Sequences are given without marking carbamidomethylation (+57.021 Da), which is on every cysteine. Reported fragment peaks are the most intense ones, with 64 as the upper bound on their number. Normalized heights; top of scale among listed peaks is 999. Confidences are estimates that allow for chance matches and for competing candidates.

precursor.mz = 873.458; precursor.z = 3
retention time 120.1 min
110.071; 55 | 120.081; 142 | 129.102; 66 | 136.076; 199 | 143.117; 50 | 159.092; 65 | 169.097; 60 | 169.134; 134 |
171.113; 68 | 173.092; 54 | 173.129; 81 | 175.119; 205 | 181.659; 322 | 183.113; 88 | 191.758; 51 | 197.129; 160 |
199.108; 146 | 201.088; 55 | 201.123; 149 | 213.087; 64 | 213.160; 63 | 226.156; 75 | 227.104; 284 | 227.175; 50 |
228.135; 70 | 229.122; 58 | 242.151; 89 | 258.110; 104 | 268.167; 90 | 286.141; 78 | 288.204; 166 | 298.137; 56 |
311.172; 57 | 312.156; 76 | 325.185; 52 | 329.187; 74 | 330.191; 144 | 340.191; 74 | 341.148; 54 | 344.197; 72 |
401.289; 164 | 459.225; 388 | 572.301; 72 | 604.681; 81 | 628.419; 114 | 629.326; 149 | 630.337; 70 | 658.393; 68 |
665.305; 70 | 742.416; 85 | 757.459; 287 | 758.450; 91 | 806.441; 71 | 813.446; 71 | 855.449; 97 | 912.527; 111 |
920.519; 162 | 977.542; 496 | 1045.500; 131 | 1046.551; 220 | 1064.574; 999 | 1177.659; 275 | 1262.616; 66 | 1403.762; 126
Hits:
* VAPVFDLGIGMDPEISGYENIIIR (99%)
Mods: none; Protein's organism: Mycobacterium tuberculosis
Identified fragments: y1 175.12 | y2 288.20 | y3 401.29 | y5 628.42 | y6 757.46 | y7 920.52 | y8 977.54 | y9 1064.57 | y10 1177.66 | y12 1403.76 | b2 171.11 | b3 268.17 | b6 629.33 | b7 742.42 | b9 912.53 | y9-H2O 1046.55 | a2 143.12 | internal-AP 169.10 | internal-PV-CO 169.13 | internal-IS-CO 173.13 | internal-IS-H2O 183.11 | internal-PV 197.13 | internal-PE-CO 199.11 | internal-IS 201.12 | internal-DP 213.09 | internal-PE 227.10 | internal-II 227.18 | internal-NI 228.14 | internal-DLG 286.14 | internal-PVF 344.20 | internal-PVFD 459.23 | immonium F 120.08 | immonium Y 136.08

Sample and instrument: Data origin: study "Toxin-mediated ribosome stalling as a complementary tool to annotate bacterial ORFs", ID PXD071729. The biological material was derived from Mycobacterium tuberculosis H37Rv. Protein digestion was performed with trypsin. Spectrometer: Orbitrap Eclipse.